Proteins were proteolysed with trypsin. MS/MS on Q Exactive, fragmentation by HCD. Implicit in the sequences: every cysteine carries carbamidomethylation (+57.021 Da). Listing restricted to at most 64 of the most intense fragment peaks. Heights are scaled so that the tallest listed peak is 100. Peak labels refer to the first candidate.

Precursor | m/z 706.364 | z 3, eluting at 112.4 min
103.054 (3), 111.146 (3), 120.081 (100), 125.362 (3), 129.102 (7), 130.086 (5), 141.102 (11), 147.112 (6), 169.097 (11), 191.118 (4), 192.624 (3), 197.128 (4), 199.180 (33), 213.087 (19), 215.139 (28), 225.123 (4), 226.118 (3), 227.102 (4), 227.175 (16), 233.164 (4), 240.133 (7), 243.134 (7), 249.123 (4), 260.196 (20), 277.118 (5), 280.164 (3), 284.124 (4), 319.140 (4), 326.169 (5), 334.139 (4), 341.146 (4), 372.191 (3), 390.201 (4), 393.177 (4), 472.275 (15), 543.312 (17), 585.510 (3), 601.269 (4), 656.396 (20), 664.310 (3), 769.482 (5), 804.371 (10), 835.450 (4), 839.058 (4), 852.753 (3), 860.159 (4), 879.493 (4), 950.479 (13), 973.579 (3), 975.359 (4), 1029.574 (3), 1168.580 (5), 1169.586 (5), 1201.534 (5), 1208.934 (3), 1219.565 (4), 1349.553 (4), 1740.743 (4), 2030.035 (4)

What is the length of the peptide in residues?
The peptide is 19 residues long.

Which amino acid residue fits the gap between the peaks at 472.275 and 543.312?
The gap amounts to 71.037; the matching residue is alanine (A) at residue mass 71.037.

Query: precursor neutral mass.
2116.070 Da; that is (m/z − 1.00728) times 3.

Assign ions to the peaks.
147.112 (y1 +K); 260.196 (y2 +L); 472.275 (y4 +PD); 543.312 (y5 +A); 656.396 (y6 +L); 769.482 (y7 +I); 227.175 (b2 +II); 804.371 (b7); 1201.534 (b11); 129.102 (y1-18); 130.086 (y1-17); 199.180 (a2); 141.102 (int AP-28); 169.097 (int AP); 213.087 (int DP); 227.102 (int PE); 249.123 (int FE-28); 277.118 (int FE); 284.124 (int ADP); 319.140 (int NGF); 326.169 (int PDL); 341.146 (int PEN); 372.191 (int IFE-18); 390.201 (int IFE); 120.081 (imm(F))

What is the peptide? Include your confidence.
{"IIFEDADPENGFILAPDLK": "confident, 99%"}

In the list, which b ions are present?
b2, b7 and b11.

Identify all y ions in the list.
y1, y2, y4, y5, y6 and y7.